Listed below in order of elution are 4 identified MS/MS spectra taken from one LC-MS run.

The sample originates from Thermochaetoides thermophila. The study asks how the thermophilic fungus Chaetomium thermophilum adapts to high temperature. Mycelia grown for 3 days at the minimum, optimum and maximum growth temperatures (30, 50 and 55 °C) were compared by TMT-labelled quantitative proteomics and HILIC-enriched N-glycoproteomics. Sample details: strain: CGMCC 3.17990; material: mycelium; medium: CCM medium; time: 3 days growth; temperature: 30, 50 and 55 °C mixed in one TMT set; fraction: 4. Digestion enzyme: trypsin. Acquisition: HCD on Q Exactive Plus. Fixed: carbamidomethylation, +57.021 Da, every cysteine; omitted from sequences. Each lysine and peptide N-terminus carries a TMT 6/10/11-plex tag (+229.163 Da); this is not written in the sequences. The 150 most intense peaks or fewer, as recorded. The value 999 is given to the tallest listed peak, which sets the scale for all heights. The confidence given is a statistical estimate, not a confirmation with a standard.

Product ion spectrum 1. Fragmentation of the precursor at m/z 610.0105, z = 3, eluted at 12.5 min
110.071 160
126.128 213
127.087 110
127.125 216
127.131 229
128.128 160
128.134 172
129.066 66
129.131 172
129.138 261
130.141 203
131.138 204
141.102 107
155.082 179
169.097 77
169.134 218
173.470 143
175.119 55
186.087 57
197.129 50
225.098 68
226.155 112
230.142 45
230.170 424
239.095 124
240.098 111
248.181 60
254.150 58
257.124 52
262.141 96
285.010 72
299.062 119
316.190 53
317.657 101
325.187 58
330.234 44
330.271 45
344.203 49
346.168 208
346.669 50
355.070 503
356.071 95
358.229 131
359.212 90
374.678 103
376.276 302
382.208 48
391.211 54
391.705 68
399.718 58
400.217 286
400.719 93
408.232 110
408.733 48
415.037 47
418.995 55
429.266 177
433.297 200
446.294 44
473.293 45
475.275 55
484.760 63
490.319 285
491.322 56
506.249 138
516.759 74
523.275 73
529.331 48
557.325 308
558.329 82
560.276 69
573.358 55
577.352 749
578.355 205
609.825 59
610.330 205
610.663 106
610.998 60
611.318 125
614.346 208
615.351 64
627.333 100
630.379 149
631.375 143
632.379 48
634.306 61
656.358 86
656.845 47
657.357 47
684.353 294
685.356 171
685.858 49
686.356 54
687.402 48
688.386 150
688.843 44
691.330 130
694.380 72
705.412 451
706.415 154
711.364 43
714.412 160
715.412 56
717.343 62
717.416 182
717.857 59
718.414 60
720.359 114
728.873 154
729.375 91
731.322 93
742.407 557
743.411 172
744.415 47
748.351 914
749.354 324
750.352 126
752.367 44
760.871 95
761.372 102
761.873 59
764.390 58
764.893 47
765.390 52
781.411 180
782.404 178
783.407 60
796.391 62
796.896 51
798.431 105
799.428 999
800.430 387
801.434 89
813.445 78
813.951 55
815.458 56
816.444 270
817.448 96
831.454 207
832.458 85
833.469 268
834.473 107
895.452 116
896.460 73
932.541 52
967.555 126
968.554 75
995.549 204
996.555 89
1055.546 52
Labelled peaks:
  376.276 y(1)
  490.319 y(2)
  577.352 y(3)
  705.412 y(4)
  833.469 y(5)
  932.541 y(6)
  358.229 b(1)
  429.266 b(2)
  557.325 b(3)
  614.346 b(4)
  742.407 b(5)
  799.428 b(6)
  995.549 b(8)
  473.293 y(2)-NH3
  687.402 y(4)-H2O
  688.386 y(4)-NH3
  344.203 y(4)-H2O++
  815.458 y(5)-H2O
  816.444 y(5)-NH3
  408.232 y(5)-H2O++
  781.411 b(6)-H2O
  782.404 b(6)-NH3
  330.234 a(1)
  529.331 a(3)
  714.412 a(5)
  967.555 a(8)
  127.087 int(GP-CO)
  155.082 int(GP)
  169.134 int(PV-CO)
  186.087 int(QG)
  197.129 int(PV)
  254.150 int(GPV)
  257.124 int(QQ)
  325.187 int(PVQ)
  382.208 int(QGPV)
  230.170 cleaved tag
  126.128 reporter ion
  127.125 reporter ion
  127.131 reporter ion
  128.128 reporter ion
  128.134 reporter ion
  129.131 reporter ion
  129.138 reporter ion
  130.141 reporter ion
  131.138 reporter ion
  408.733 y(5)-H2O++ M+1
  491.322 y(2) M+1
  558.329 b(3) M+1
  578.355 y(3) M+1
  615.351 b(4) M+1
  706.415 y(4) M+1
  715.412 a(5) M+1
  743.411 b(5) M+1
  744.415 b(5) M+2
  783.407 b(6)-NH3 M+1
  800.430 b(6) M+1
  801.434 b(6) M+2
  817.448 y(5)-NH3 M+1
  834.473 y(5) M+1
  968.554 a(8) M+1
  996.555 b(8) M+1
Hits:
- QAQGQGPVQQSNK - 99%

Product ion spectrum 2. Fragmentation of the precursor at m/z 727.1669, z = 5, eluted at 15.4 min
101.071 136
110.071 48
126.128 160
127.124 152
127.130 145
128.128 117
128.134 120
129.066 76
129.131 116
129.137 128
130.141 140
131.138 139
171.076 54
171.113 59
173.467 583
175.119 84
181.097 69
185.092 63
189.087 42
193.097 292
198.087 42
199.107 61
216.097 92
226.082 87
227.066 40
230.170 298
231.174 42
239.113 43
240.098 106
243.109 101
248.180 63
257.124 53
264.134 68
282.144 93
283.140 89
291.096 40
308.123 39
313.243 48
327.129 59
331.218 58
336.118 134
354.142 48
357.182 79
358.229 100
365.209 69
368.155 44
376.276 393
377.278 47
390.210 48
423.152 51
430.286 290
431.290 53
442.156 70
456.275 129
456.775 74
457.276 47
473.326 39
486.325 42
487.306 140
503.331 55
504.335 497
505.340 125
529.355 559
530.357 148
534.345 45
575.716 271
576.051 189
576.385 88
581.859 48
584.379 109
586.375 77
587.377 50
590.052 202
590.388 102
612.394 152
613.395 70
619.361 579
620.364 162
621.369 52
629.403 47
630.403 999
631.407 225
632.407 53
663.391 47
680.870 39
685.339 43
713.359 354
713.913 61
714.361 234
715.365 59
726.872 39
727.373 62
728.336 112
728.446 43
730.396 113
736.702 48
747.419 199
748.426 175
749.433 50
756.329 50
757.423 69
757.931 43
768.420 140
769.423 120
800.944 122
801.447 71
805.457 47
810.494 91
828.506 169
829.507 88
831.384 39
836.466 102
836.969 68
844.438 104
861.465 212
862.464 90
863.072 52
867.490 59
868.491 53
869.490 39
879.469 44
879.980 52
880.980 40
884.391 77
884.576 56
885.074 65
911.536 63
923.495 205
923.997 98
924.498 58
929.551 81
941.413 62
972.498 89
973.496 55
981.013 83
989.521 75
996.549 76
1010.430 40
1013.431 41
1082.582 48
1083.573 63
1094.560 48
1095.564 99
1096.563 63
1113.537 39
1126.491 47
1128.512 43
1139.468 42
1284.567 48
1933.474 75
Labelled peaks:
  376.276 y(1)
  504.335 y(2)
  619.361 y(3)
  747.419 y(4)
  861.465 y(5)
  989.521 y(6)
  331.218 b(1)
  430.286 b(2)
  529.355 b(3)
  630.403 b(4)
  828.506 b(6)
  929.551 b(7)
  486.325 y(2)-H2O
  487.306 y(2)-NH3
  730.396 y(4)-NH3
  365.209 y(4)-H2O++
  844.438 y(5)-NH3
  972.498 y(6)-NH3
  612.394 b(4)-H2O
  810.494 b(6)-H2O
  911.536 b(7)-H2O
  1113.537 b(19)-NH3++
  129.066 int(AG)
  171.076 int(TS-H2O)
  171.113 int(TP-CO)
  181.097 int(TP-H2O)
  189.087 int(TS)
  198.087 int(TN-H2O)
  199.107 int(TP)
  216.097 int(TN)
  243.109 int(NQ)
  257.124 int(QQ)
  327.129 int(PDN)
  442.156 int(PDND)
  101.071 immonium Q
  230.170 cleaved tag
  126.128 reporter ion
  127.124 reporter ion
  127.130 reporter ion
  128.128 reporter ion
  128.134 reporter ion
  129.131 reporter ion
  129.137 reporter ion
  130.141 reporter ion
  131.138 reporter ion
  231.174 cleaved tag M+1
  377.278 y(1) M+1
  431.290 b(2) M+1
  505.340 y(2) M+1
  530.357 b(3) M+1
  613.395 b(4)-H2O M+1
  620.364 y(3) M+1
  621.369 y(3) M+2
  631.407 b(4) M+1
  632.407 b(4) M+2
  748.426 y(4) M+1
  749.433 y(4) M+2
  829.507 b(6) M+1
  862.464 y(5) M+1
  973.496 y(6)-NH3 M+1
Hits:
- TVVTPTTSTNQQGTRPDNDAGGSQQNQDQK - 90%

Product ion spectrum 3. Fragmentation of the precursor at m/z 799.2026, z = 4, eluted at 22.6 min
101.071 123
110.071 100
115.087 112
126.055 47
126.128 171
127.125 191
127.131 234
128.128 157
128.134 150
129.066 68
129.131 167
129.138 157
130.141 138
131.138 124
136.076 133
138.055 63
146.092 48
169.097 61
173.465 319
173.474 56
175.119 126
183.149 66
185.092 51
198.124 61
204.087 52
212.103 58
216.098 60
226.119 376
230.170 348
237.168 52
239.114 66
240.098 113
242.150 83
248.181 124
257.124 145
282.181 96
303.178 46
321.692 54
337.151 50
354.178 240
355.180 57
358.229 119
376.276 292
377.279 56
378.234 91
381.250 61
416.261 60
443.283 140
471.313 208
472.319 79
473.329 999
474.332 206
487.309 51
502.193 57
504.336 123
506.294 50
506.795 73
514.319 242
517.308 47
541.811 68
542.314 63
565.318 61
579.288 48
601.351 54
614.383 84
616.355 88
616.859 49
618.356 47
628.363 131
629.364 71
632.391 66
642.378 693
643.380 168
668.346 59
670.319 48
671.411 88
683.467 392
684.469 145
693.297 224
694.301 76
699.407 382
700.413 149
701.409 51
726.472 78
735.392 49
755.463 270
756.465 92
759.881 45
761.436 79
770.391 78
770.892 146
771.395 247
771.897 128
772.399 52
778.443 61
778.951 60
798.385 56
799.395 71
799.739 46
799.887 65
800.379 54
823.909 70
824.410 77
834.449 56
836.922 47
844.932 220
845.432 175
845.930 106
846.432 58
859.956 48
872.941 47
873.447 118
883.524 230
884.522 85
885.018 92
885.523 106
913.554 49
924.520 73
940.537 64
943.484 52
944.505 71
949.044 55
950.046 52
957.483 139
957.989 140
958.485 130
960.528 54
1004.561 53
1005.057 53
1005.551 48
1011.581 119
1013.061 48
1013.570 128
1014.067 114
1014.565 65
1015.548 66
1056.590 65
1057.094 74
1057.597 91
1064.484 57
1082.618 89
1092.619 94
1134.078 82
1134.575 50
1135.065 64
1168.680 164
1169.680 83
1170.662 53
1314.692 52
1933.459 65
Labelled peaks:
  376.276 y(1)
  473.329 y(2)
  237.168 y(2)++
  683.467 y(4)
  913.554 y(6)
  1168.680 y(9)
  949.044 y(13)++
  1056.590 y(15)++
  443.283 b(3)
  514.319 b(4)
  642.378 b(5)
  755.463 b(6)
  883.524 b(7)
  1011.581 b(8)
  1082.618 b(9)
  940.537 y(13)-NH3++
  1004.561 b(15)-H2O++
  614.383 a(5)
  601.351 int(NEK)
  101.071 immonium Q
  230.170 cleaved tag
  126.128 reporter ion
  127.125 reporter ion
  127.131 reporter ion
  128.128 reporter ion
  128.134 reporter ion
  129.131 reporter ion
  129.138 reporter ion
  130.141 reporter ion
  131.138 reporter ion
  377.279 y(1) M+1
  474.332 y(2) M+1
  643.380 b(5) M+1
  684.469 y(4) M+1
  756.465 b(6) M+1
  884.522 b(7) M+1
  1005.057 b(15)-H2O++ M+1
  1005.551 b(15)-H2O++ M+2
  1057.094 y(15)++ M+1
  1057.597 y(15)++ M+2
  1169.680 y(9) M+1
Hits:
- AAAAQLQQASQQNEKPSATEPLPK - 99%

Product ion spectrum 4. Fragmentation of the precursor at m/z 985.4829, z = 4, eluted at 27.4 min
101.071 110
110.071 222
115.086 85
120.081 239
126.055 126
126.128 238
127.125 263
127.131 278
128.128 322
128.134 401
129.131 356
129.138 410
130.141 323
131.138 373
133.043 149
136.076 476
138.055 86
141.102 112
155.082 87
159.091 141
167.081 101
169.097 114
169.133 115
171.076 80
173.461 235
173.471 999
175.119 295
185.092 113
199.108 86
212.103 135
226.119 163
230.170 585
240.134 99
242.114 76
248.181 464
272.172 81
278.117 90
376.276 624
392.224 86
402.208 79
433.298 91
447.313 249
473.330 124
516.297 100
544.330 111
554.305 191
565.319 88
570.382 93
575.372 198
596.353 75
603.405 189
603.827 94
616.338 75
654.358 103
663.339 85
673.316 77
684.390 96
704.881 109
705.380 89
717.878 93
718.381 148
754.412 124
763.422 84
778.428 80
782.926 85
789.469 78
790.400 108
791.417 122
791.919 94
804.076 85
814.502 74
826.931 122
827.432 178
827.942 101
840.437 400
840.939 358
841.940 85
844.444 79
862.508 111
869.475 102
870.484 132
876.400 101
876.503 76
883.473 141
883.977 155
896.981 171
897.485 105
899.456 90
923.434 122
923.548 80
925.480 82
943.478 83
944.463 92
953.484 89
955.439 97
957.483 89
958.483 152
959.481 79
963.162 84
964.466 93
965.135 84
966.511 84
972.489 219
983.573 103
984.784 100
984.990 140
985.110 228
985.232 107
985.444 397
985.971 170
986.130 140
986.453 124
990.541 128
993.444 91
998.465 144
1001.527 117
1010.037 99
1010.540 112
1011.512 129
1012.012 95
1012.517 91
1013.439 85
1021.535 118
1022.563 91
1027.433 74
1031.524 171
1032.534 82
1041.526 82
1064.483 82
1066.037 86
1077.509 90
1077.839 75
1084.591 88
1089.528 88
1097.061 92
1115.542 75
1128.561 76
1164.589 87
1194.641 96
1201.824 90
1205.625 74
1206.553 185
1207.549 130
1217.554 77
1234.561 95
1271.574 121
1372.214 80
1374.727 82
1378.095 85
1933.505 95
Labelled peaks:
  376.276 y(1)
  447.313 y(2)
  575.372 y(3)
  789.469 y(5)
  876.503 y(6)
  990.541 y(7)
  1194.641 y(9)
  654.358 b(12)++
  704.881 b(13)++
  754.412 b(14)++
  782.926 b(15)++
  840.437 b(16)++
  896.981 b(17)++
  925.480 b(18)++
  1011.512 b(20)++
  1128.561 b(22)++
  101.071 immonium Q
  120.081 immonium F
  230.170 cleaved tag
  126.128 reporter ion
  127.125 reporter ion
  127.131 reporter ion
  128.128 reporter ion
  128.134 reporter ion
  129.131 reporter ion
  129.138 reporter ion
  130.141 reporter ion
  131.138 reporter ion
  705.380 b(13)++ M+1
  840.939 b(16)++ M+1
  897.485 b(17)++ M+1
  1012.012 b(20)++ M+1
  1012.517 b(20)++ M+2
Hits:
- GGPQRPGQTGAATVGDIGGDSM[Oxidation]FVDQGFNSDVQAK - 90%